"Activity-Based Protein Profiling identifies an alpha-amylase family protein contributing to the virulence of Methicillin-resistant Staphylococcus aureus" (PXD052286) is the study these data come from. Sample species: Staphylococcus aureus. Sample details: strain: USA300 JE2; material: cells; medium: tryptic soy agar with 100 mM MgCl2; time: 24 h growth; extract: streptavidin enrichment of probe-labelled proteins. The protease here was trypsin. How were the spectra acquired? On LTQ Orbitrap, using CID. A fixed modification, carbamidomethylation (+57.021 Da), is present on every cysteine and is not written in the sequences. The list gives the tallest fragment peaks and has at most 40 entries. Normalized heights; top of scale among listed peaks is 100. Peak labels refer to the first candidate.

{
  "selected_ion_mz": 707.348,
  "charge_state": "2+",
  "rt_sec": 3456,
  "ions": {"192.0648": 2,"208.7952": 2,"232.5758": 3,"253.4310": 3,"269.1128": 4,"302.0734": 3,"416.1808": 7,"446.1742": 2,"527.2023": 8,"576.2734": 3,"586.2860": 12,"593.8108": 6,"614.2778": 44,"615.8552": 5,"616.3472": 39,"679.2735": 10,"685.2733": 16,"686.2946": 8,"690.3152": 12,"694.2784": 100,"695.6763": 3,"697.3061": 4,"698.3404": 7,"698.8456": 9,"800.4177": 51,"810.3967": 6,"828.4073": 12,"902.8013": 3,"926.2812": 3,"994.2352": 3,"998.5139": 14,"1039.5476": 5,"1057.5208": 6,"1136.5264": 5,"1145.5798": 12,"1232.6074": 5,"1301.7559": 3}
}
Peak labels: {"y_2 +SY": 269.11, "y_3 +F": 416.18, "y_5 +GL": 586.29, "y_7 +TI": 800.42, "y_10 +AGE": 1057.52, "b_6": 614.28, "b_8 +TI": 828.41, "b_10 +GL": 998.51, "b_11 +F": 1145.58, "b_12 +S": 1232.61, "b_8-H2O": 810.40, "precursor-H2O++": 698.34, "precursor-H2O++ M+1": 698.85}
Candidate: DLQAGETIGLFSY
Probability correct: 99%
Close rivals: n/a
Mods: none; Theoretical neutral mass: 1412.6824 Da; Explained intensity: 43%; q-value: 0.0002; Measured neutral mass: 1412.681 Da